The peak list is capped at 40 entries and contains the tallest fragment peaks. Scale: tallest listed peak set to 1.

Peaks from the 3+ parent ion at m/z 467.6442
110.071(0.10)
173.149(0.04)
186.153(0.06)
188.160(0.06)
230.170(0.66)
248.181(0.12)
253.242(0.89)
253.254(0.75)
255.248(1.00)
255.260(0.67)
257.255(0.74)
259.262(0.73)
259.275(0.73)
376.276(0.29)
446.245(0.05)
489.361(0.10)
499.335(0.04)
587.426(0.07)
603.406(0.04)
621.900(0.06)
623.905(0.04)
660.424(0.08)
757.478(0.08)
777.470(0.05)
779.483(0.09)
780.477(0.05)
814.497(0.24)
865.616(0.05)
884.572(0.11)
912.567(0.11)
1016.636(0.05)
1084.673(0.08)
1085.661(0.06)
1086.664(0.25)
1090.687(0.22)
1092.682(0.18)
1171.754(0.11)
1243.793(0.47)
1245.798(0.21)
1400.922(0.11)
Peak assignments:
* 230.170 = intact tag
* 376.276 = y1
* 489.361 = y2
* 587.426 = b1
* 603.406 = y3
* 660.424 = y4
* 757.478 = y5
* 814.497 = y6
* 884.572 = a5
* 912.567 = b5
* 1400.922 = prec
Top candidate: (+229.16)-K(+229.16)GPGNLK(+229.16) (90%)
PTMs: a TMT 6/10/11-plex tag on the N-terminus, a TMT 6/10/11-plex tag on K1 and a TMT 6/10/11-plex tag on K7
Molecular formula: C55[13C]12H116N13[15N]3O15
Calculated monoisotopic mass: 1399.9120 Da
Intensity explained: 19%
Bond coverage: 6 of 6
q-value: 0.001
Neutral mass: 1399.911 Da
Residues the ladder does not order: none

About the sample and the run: Sample origin: Mytilus galloprovincialis. Sample details: material: oocytes; multiplexed conditions: seawater control, DMSO 1.5 M, ethylene glycol 1.5 M, each cryoprotectant with flash freezing or monitored slow freezing; fraction: 7. Proteolytic enzyme: trypsin. MS instrument: LTQ Orbitrap Elite.